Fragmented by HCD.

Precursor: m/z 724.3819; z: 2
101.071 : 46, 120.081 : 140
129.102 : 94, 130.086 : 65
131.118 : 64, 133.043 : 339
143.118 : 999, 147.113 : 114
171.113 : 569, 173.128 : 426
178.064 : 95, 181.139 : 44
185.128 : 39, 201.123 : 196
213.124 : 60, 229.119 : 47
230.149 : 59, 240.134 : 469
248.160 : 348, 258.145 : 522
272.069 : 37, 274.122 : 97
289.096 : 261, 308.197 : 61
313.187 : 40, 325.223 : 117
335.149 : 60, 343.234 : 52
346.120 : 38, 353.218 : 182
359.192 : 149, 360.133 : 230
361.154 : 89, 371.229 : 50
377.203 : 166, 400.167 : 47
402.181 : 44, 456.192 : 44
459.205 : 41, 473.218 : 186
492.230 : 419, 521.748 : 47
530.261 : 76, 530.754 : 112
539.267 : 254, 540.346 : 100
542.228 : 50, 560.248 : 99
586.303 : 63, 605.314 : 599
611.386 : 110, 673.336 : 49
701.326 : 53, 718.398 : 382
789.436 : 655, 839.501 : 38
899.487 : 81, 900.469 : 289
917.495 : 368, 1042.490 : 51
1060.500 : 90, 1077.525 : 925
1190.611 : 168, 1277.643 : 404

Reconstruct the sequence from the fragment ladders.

For the precursor at m/z 724.3819 in charge state 2+, the neutral mass is 1446.749 Da.

Series: y; read from: C-terminus; start: water plus a proton (19.018):
y1 147.113: +128.095 = K
y2 248.160: +101.047 = T
y3 377.203: +129.043 = E
y4 492.230: +115.027 = D
y5 605.314: +113.084 = L/I
y6 718.398: +113.084 = L/I
y7 789.436: +71.038 = A
y8 917.495: +128.059 = Q
y9 1077.525: +160.030 = C(+57.02)
y10 1190.611: +113.086 = L/I
y11 1277.643: +87.032 = S
Beyond the last y ion, up to the whole peptide (MH+): 170.11 = perhaps A + V, or G + L/I (order unknown)

From a start of one proton (1.007), the b ions read from the N-terminal end:
b2 171.113: +170.106 = perhaps A + V, or G + L/I (order unknown)
b3 258.145: +87.032 = S
b4 371.229: +113.084 = L/I

Sequence with mass gaps: <gap 170.106>SLC(+57.02)QALLDETK. L is written for L/I.

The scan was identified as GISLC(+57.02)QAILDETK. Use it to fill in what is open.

The gap of 170.106 is GI, calculated 170.106.
Calculated mass 1446.739 Da; observed 1446.749 Da.

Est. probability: 0.99
Fragment annotation:
101.071	Imm-Q
129.102	y1-H2O
130.086	y1-NH3
133.043	Imm-C(cam)
143.118	a2
147.113	y1
171.113	b2
173.128	int IS-CO
185.128	int AI
201.123	int IS
229.119	int LD
230.149	a3
240.134	b3-H2O
248.160	y2
258.145	b3
274.122	int LC(+57.02)
289.096	int C(+57.02)Q
313.187	int QAI
343.234	a4
353.218	b4-H2O
359.192	y3-H2O
360.133	int C(+57.02)QA
361.154	int SLC(+57.02)
371.229	b4
377.203	y3
402.181	int LC(+57.02)Q
473.218	int LC(+57.02)QA
492.230	y4
530.261	y9-H2O++
530.754	y9-NH3++
539.267	y9++
605.314	y5
718.398	y6
789.436	y7
899.487	y8-H2O
900.469	y8-NH3
917.495	y8
1060.500	y9-NH3
1077.525	y9
1190.611	y10
1277.643	y11